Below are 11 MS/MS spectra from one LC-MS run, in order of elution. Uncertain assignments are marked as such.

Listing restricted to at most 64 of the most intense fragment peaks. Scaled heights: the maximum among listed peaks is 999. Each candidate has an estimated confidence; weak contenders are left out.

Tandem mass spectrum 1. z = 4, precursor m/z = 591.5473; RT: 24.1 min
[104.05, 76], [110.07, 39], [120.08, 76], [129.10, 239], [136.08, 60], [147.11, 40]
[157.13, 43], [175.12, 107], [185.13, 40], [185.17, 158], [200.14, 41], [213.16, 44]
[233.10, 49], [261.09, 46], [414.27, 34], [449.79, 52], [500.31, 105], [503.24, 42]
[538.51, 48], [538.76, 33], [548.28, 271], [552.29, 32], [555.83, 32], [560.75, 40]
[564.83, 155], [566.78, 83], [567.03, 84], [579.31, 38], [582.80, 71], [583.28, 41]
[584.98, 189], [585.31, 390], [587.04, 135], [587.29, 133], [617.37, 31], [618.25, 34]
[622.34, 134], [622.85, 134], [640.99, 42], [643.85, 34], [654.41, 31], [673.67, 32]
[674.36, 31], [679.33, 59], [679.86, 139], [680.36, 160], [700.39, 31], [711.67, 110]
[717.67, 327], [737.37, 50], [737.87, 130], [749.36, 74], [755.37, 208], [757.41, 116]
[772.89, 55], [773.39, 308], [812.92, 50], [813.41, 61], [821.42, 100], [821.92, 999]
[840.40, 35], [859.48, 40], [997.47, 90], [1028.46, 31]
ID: no peptide assigned

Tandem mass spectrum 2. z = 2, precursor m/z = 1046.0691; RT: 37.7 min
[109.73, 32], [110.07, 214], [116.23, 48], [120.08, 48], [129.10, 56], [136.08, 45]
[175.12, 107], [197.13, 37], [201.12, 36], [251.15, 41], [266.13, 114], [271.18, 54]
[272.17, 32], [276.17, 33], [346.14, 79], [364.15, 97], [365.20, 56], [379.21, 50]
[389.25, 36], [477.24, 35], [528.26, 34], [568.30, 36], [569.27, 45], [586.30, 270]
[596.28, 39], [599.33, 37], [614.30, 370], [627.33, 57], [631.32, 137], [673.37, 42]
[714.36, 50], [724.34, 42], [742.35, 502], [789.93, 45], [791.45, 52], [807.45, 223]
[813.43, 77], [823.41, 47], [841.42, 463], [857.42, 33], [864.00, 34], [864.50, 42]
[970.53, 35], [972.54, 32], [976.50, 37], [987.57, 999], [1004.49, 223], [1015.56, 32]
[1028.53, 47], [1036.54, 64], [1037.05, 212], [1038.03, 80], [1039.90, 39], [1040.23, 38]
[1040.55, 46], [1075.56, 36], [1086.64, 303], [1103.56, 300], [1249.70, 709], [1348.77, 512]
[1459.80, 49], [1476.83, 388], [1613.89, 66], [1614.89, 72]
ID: FSELHQVYVPVSMALLTR as its M+1 isotope (confidence 99%)
Calculated monoisotopic mass: 2089.1030 Da
Share of listed intensity explained: 86%
Bonds covered: 11 of 17
Source protein: YkgJ family cysteine cluster protein (DVU_3274, Q725Z9)
Position in protein: 190-207
Protein's organism: Nitratidesulfovibrio vulgaris
Fragment annotation: 175.12 is y1 +R, 276.17 is y2 +T, 389.25 is y3 +L, 791.45 is y7, 987.57 is y9 +PV, 1086.64 is y10 +V, 1249.70 is y11 +Y, 1348.77 is y12 +V, 1476.83 is y13 +Q, 1613.89 is y14 +H, 807.45 is y14²⁺, 864.00 is y15²⁺ +L, 364.15 is b3 +FSE, 477.24 is b4 +L, 614.30 is b5 +H, 742.35 is b6 +Q, 841.42 is b7 +V, 1004.49 is b8 +Y, 1103.56 is b9 +V, 1459.80 is y13-NH3, 346.14 is b3-H2O, 596.28 is b5-H2O, 724.34 is b6-H2O, 823.41 is b7-H2O, 586.30 is a5, 714.36 is a6, 813.43 is a7, 976.50 is a8, 1075.56 is a9, 1037.05 is precursor-NH3²⁺, 197.13 is VP internal, 251.15 is LH internal, 266.13 is HQ internal, 379.21 is LHQ internal, 528.26 is HQVY internal, 599.33 is PVSMAL internal, 110.07 is H immonium, 120.08 is F immonium, 136.08 is Y immonium, 864.50 is y15²⁺ 13C, 1614.89 is y14 13C

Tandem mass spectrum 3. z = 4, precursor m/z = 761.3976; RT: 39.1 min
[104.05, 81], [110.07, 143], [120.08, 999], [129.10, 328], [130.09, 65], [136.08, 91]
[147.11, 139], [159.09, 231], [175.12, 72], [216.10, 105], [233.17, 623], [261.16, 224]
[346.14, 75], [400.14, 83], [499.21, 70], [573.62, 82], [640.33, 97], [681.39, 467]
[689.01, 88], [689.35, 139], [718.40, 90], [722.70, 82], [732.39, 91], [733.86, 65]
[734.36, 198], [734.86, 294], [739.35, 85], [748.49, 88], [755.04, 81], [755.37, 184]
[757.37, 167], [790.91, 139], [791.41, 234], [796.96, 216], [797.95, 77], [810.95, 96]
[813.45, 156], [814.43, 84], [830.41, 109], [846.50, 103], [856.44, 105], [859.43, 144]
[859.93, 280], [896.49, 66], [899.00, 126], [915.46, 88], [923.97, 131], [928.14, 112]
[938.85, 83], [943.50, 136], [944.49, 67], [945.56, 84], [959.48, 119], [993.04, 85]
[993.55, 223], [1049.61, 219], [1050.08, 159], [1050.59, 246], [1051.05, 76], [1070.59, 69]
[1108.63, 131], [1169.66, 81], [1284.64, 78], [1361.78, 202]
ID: HLSFGGGTWGGGMGFPNIVVEKPADEILR as its M+1 isotope (confidence 90%)
Calculated monoisotopic mass: 3040.5229 Da
Share of listed intensity explained: 29%
Bonds covered: 8 of 28
Source protein: Thiamine thiazole synthase (thi4, Q6LXJ8)
Position in protein: 61-89
Protein's organism: Methanococcus maripaludis
Fragment annotation: 175.12 is y1 +R, 813.45 is y7, 1070.59 is y9 +EK, 1169.66 is y10 +V, 796.96 is y14²⁺, 899.00 is y16²⁺ +GF, 993.04 is y18²⁺ +GM, 757.37 is b8, 739.35 is b8-H2O, 216.10 is GGT internal, 104.05 is M immonium, 110.07 is H immonium, 120.08 is F immonium, 159.09 is W immonium, 993.55 is y18²⁺ 13C

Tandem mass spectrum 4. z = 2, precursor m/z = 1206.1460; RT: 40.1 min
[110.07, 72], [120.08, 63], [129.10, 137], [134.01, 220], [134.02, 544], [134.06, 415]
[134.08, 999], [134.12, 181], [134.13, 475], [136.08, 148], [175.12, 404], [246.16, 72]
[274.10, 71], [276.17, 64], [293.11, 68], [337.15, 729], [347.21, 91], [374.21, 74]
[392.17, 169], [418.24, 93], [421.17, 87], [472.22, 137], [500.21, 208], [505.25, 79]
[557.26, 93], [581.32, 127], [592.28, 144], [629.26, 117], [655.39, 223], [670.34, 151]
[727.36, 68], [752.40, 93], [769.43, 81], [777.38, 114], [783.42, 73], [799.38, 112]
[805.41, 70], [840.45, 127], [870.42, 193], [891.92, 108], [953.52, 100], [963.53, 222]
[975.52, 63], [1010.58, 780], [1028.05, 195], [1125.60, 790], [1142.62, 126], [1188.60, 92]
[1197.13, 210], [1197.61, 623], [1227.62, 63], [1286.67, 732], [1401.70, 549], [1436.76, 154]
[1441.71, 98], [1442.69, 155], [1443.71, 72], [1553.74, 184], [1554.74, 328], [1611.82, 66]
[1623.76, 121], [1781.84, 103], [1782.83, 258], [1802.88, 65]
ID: none found

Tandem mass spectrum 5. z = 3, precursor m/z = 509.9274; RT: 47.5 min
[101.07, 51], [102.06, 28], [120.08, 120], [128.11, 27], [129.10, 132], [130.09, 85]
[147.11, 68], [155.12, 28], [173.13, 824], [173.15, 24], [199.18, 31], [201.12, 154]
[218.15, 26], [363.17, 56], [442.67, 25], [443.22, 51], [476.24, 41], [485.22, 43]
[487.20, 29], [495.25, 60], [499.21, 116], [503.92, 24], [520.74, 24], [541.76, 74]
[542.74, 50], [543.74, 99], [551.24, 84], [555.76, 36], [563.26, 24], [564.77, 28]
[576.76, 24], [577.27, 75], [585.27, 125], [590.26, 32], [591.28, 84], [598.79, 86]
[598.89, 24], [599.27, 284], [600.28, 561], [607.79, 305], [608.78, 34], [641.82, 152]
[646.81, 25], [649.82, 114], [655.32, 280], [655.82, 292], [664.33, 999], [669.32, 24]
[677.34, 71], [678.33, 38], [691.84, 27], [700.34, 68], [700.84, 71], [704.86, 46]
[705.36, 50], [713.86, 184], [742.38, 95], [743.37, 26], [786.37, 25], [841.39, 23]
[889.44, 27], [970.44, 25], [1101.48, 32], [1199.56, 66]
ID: TVILMEMINNIAK, carrying a calcium ion in place of two protons (+37.947 Da) at an undetermined site (confidence 90%)
Source protein: ATP synthase subunit beta (atpD, Q72E04)
Position in protein: 163-175
Protein's organism: Nitratidesulfovibrio vulgaris
Fragment annotation: 147.11 is y1 +K, 218.15 is y2 +A, 970.44 is y8, 1101.48 is y9 +M, 551.24 is y9²⁺, 607.79 is y10²⁺ +L, 664.33 is y11²⁺ +I, 443.22 is y11³⁺, 713.86 is y12²⁺ +V, 476.24 is y12³⁺, 201.12 is b2 +TV, 129.10 is y1-H2O, 130.09 is y1-NH3, 598.79 is y10-H2O²⁺, 599.27 is y10-NH3²⁺, 655.32 is y11-H2O²⁺, 655.82 is y11-NH3²⁺, 704.86 is y12-H2O²⁺, 705.36 is y12-NH3²⁺, 173.13 is a2, 503.92 is precursor-H2O³⁺

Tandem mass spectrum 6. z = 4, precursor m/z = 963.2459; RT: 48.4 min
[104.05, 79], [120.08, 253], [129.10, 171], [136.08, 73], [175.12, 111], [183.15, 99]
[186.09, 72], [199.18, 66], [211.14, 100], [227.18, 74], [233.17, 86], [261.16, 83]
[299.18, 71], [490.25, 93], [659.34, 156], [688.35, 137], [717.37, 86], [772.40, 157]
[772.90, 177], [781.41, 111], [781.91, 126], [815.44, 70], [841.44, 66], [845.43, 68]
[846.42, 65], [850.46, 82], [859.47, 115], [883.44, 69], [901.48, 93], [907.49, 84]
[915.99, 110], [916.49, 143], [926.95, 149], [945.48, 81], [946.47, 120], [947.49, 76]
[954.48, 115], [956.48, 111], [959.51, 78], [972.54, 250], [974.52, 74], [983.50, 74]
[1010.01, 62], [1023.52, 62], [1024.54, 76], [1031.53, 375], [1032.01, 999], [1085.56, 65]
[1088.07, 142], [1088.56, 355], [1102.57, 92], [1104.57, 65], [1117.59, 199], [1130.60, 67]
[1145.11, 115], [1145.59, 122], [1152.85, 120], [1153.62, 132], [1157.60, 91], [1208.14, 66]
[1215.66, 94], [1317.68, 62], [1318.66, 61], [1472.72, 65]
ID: RLFLDEKLDAGIMNTIIPLSTMTN(+0.98)GASTQNLWER (confidence 25%); RLFLDEKLDAGIMNTIIPLSTMTNGASTQNLWER as its M+1 isotope (confidence 5%); something else (confidence 70%)
Fragment annotation (first sequence): 175.12 is y1 +R, 490.25 is y3 +WE, 717.37 is y5 +NL, 845.43 is y6 +Q, 946.47 is y7 +T, 915.99 is b16²⁺, 972.54 is b17²⁺ +I, 850.46 is b15-H2O²⁺, 907.49 is b16-NH3²⁺, 104.05 is M immonium, 120.08 is F immonium, 916.49 is b16²⁺ 13C

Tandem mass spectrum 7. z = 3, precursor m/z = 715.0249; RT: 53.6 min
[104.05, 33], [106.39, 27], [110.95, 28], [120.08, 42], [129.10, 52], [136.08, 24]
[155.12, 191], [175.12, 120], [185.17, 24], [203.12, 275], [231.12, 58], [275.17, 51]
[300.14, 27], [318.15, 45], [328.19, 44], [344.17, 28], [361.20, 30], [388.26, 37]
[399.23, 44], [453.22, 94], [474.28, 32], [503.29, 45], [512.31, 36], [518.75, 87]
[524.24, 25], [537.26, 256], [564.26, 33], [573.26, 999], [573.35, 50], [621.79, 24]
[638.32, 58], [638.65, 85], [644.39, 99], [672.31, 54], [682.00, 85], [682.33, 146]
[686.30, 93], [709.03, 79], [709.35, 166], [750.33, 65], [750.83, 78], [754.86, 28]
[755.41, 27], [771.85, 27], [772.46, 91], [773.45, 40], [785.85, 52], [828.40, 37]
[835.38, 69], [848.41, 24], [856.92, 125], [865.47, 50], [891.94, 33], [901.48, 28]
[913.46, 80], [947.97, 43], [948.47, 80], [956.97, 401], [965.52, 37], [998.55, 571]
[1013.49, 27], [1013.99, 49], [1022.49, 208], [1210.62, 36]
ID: VMSLGFFLPDPEQAVIWR with a potassium ion in place of a proton (+37.956 Da) (unlocalised) (confidence 90%)
Source protein: Iron-sulfur cluster carrier protein (DVU_2109, Q72A88)
Position in protein: 148-165
Protein's organism: Nitratidesulfovibrio vulgaris
Fragment annotation: 175.12 is y1 +R, 361.20 is y2 +W, 474.28 is y3 +I, 573.35 is y4 +V, 644.39 is y5 +A, 901.48 is y7 +EQ, 998.55 is y8 +P, 754.86 is y12²⁺, 828.40 is y13²⁺ +F, 856.92 is y14²⁺ +G, 913.46 is y15²⁺ +L, 956.97 is y16²⁺ +S, 1022.49 is y17²⁺ +M, 682.00 is y17³⁺, 231.12 is b2 +VM, 318.15 is b3 +S, 344.17 is y2-NH3, 755.41 is y6-NH3, 848.41 is y14-NH3²⁺, 947.97 is y16-H2O²⁺, 948.47 is y16-NH3²⁺, 1013.49 is y17-H2O²⁺, 1013.99 is y17-NH3²⁺, 300.14 is b3-H2O, 203.12 is a2, 709.03 is precursor-H2O³⁺, 709.35 is precursor-NH3³⁺, 104.05 is M immonium, 120.08 is F immonium, 682.33 is y17³⁺ 13C

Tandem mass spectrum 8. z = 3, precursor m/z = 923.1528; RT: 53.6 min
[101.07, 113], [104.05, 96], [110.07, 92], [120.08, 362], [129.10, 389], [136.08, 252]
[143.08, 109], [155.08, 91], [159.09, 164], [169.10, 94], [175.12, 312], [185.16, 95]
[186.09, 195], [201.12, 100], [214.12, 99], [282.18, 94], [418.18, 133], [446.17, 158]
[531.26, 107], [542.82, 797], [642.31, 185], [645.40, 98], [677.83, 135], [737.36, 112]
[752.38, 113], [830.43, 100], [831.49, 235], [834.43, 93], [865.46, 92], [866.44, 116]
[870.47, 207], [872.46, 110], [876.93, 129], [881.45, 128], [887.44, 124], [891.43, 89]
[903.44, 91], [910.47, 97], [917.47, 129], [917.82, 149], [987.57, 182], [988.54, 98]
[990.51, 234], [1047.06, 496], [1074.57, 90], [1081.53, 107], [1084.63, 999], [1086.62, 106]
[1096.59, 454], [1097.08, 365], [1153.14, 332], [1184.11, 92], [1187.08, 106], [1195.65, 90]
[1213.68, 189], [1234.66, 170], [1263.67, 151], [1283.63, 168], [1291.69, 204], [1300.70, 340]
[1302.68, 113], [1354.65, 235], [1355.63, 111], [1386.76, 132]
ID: ANGGYLVLNLMDAISEPGVWQTLKR and a sodium ion in place of a proton (+21.982 Da), position not fixed by the fragments (confidence 90%)
Source protein: endopeptidase La (DVU_1472, Q72C12)
Position in protein: 374-398
Protein's organism: Nitratidesulfovibrio vulgaris
Fragment annotation: 175.12 is y1 +R, 645.40 is y5, 831.49 is y6 +W, 987.57 is y8 +GV, 1084.63 is y9 +P, 542.82 is y9²⁺, 1213.68 is y10 +E, 1300.70 is y11 +S, 876.93 is y15²⁺, 990.51 is y17²⁺ +NL, 1047.06 is y18²⁺ +L, 1096.59 is y19²⁺ +V, 1153.14 is y20²⁺ +L, 1234.66 is y21²⁺ +Y, 1291.69 is y23²⁺ +GG, 186.09 is b2 +AN, 1283.63 is b12, 1354.65 is b13 +A, 1195.65 is y10-H2O, 446.17 is b5-NH3, 917.47 is precursor-NH3³⁺, 155.08 is PG internal, 201.12 is IS internal, 101.07 is Q immonium, 104.05 is M immonium, 136.08 is Y immonium, 159.09 is W immonium

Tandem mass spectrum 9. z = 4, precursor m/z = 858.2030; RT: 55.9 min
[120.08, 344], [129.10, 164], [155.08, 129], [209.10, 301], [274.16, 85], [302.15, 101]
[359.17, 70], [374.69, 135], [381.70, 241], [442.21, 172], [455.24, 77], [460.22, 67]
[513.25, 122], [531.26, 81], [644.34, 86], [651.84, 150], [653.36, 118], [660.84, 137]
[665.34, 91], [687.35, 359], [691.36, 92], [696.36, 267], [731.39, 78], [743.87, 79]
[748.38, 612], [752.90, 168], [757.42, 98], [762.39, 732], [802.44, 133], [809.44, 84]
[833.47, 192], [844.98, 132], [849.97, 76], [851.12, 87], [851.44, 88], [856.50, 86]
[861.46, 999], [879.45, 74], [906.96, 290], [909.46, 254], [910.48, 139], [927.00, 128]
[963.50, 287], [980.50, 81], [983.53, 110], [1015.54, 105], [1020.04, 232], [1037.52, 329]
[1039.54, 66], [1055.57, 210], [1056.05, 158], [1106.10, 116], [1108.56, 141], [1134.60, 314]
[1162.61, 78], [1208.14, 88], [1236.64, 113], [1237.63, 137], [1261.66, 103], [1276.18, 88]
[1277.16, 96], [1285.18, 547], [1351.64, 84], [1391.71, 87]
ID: none found

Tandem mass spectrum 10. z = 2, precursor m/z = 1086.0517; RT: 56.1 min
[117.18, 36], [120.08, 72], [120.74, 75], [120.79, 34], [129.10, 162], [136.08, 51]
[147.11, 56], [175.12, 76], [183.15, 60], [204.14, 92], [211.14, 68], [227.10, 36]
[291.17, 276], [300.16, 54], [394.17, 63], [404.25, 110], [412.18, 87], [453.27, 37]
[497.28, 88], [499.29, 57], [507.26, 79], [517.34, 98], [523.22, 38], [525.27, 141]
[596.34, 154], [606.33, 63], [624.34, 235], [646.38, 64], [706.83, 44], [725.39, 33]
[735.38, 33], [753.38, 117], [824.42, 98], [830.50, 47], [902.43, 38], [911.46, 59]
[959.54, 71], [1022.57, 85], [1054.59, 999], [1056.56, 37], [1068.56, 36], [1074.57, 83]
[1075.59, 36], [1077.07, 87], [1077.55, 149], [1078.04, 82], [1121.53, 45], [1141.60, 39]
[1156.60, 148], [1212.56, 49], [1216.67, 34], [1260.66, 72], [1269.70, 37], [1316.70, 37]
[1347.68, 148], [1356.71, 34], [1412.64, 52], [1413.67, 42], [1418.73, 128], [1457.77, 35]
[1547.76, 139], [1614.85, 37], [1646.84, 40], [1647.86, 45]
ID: KN(-17.03)GELVEASWDEALELISGK (confidence 65%); something else (confidence 35%)
Fragment annotation: 147.11 is y1 +K, 204.14 is y2 +G, 291.17 is y3 +S, 404.25 is y4 +I, 517.34 is y5 +L, 646.38 is y6 +E, 830.50 is y8 +AL, 959.54 is y9 +E, 1074.57 is y10 +D, 1260.66 is y11 +W, 1347.68 is y12 +S, 1418.73 is y13 +A, 1547.76 is y14 +E, 1646.84 is y15 +V, 412.18 is b4, 525.27 is b5 +L, 624.34 is b6 +V, 753.38 is b7 +E, 824.42 is b8 +A, 911.46 is b9 +S, 1212.56 is b11 +WD, 1412.64 is b13 +EA, 706.83 is b13²⁺, 129.10 is y1-H2O, 1056.56 is y10-H2O, 394.17 is b4-H2O, 507.26 is b5-H2O, 606.33 is b6-H2O, 735.38 is b7-H2O, 497.28 is a5, 596.34 is a6, 725.39 is a7, 1077.55 is precursor-NH3²⁺, 300.16 is GEL internal, 1647.86 is y15 13C

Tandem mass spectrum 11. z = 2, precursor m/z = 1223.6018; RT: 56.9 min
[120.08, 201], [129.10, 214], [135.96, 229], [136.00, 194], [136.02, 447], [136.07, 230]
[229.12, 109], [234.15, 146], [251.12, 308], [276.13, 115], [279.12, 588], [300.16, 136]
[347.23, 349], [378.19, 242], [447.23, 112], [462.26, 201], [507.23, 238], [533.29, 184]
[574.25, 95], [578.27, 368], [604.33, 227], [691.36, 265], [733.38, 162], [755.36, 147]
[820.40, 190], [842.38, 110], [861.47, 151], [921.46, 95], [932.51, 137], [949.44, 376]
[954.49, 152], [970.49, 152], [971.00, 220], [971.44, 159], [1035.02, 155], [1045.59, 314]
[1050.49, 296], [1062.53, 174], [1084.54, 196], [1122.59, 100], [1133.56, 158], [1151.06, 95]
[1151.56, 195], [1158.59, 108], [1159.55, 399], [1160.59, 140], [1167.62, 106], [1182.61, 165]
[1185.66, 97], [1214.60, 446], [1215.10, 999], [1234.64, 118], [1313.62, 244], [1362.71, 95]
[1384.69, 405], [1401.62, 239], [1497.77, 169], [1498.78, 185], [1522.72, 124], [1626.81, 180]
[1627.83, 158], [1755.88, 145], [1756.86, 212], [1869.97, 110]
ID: MFVEALEEIAMDIAKEAADLSK and a sodium ion in place of a proton (+21.982 Da), position not fixed by the fragments (confidence 90%)
Source protein: Archaeal histone A (HMmA, Q6M085)
Position in protein: 28-49
Protein's organism: Methanococcus maripaludis
Fragment annotation: 234.15 is y2 +SK, 347.23 is y3 +L, 462.26 is y4 +D, 533.29 is y5 +A, 604.33 is y6 +A, 733.38 is y7 +E, 861.47 is y8 +K, 932.51 is y9 +A, 1045.59 is y10 +I, 1182.61 is y11 +D(+21.98), 1313.62 is y12 +M, 1384.69 is y13 +A, 1497.77 is y14 +I, 1626.81 is y15 +E, 1755.88 is y16 +E, 970.49 is y18²⁺ +AL, 1035.02 is y19²⁺ +E, 1084.54 is y20²⁺ +V, 279.12 is b2 +MF, 378.19 is b3 +V, 507.23 is b4 +E, 578.27 is b5 +A, 691.36 is b6 +L, 820.40 is b7 +E, 949.44 is b8 +E, 1062.53 is b9 +I, 1133.56 is b10 +A, 1401.62 is b12 +MD(+21.98), 1050.49 is b19²⁺, 129.10 is y1-H2O, 251.12 is a2, 1214.60 is precursor-H2O²⁺, 1215.10 is precursor-NH3²⁺, 229.12 is VE internal, 300.16 is VEA internal, 447.23 is FVEA internal, 120.08 is F immonium, 971.00 is y18²⁺ 13C, 1498.78 is y14 13C

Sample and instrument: Organisms in this study: Nitratidesulfovibrio vulgaris str. Hildenborough and Methanococcus maripaludis S2. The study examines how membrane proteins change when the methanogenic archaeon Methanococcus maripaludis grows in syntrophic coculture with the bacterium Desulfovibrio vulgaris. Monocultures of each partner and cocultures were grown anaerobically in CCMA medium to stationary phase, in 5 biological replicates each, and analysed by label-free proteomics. Sample conditions: material: whole cells; medium: CCMA medium, anaerobic, 37 °C; time: stationary phase. The proteins had been digested by trypsin. The measurements used Orbitrap Exploris 480 as the mass spectrometer and HCD for fragmentation.